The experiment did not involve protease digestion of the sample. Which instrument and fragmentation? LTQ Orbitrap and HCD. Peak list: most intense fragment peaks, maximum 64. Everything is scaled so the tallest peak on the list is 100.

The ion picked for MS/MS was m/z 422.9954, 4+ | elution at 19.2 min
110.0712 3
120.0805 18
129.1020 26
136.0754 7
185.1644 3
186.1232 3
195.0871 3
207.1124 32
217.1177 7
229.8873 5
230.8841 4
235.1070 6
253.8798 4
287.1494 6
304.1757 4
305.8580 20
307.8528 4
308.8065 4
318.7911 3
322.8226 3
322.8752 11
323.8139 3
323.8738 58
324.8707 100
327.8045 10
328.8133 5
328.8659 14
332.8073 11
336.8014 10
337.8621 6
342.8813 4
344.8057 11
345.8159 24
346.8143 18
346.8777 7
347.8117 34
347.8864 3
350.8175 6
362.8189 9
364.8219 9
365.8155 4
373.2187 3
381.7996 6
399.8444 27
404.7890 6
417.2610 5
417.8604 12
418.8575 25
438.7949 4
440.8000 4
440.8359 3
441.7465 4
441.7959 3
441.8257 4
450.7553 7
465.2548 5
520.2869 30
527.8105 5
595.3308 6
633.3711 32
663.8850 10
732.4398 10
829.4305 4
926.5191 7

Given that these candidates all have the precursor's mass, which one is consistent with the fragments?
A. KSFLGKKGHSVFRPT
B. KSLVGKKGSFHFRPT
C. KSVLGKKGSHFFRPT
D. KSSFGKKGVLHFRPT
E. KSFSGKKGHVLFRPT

E, peptide KSFSGKKGHVLFRPT. The b and y ions that match come to 4 for A, 3 for B, 3 for C, 5 for D and 8 for E.

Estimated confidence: near certain
Peak labels: [(110.0712, "immonium H"), (120.0805, "immonium F"), (217.1177, "y2"), (373.2187, "y3"), (520.2869, "y4"), (527.8105, "y9^2"), (633.3711, "y5"), (663.8850, "y12^2"), (732.4398, "y6"), (926.5191, "y8")]